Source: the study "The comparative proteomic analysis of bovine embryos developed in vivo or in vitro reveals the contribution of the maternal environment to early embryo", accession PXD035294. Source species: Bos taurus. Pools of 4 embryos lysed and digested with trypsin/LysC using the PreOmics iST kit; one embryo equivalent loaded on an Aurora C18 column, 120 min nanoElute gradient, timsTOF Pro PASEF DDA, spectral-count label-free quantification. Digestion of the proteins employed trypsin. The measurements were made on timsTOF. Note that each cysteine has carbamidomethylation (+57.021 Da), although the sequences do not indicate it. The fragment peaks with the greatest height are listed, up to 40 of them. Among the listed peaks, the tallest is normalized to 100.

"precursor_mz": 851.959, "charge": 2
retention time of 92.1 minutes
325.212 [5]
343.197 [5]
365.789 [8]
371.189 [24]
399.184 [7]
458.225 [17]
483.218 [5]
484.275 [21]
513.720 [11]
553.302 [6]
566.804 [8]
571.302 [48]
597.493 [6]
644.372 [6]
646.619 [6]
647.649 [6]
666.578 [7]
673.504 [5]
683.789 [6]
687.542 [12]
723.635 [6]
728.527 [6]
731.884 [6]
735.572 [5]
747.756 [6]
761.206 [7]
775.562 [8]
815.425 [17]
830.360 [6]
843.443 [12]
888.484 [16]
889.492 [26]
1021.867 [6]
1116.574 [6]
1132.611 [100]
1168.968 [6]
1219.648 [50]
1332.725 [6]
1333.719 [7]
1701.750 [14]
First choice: LEQISPFPFDLIQR
ID confidence: 90%
Molecular formula: C80H123N19O22; Share of listed intensity explained: 65%; Backbone bonds with an ion: 5 of 13; Protein match: 2-oxoglutarate dehydrogenase-like, mitochondrial (OGDHL, A0A3Q1MWU4); Organism: Bos taurus; Observed mass: 1701.903 Da; Order not fixed by the main ion series: L1-Q3, P6-F7, P8-F9, D10-R14
Assigned peaks: y9 1132.611, y10 1219.648, b5 571.302, b3 371.189, b4 484.275, internal-EQIS 458.225, b7 815.425, y7 888.484, parent-NH3++ 843.443, y9++ 566.804, y11 isotope 1333.719, y5 644.372, b5-H2O 553.302, y11 1332.725, a3 343.197